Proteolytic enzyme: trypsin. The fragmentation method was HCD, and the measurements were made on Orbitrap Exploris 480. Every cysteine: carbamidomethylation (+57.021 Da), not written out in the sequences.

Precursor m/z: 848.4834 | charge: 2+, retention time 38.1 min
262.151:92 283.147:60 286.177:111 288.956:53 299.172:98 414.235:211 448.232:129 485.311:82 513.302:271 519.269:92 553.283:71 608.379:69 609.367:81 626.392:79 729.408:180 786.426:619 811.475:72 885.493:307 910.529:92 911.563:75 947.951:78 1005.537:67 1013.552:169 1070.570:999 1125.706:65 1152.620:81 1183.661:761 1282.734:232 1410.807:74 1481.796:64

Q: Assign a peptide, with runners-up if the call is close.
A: TLAQVLGQVGPLAWSR
Probability correct: 99%

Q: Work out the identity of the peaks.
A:
y2: 262.151
b3: 286.177
int AQV: 299.172
b4: 414.235
y3: 448.232
a5: 485.311
b5: 513.302
y4: 519.269
b6-H2O: 608.379
b6-NH3: 609.367
b6: 626.392
y6: 729.408
y7: 786.426
b8: 811.475
y8: 885.493
b9: 910.529
y9: 1013.552
y10: 1070.570
y11: 1183.661
y12: 1282.734
y13: 1410.807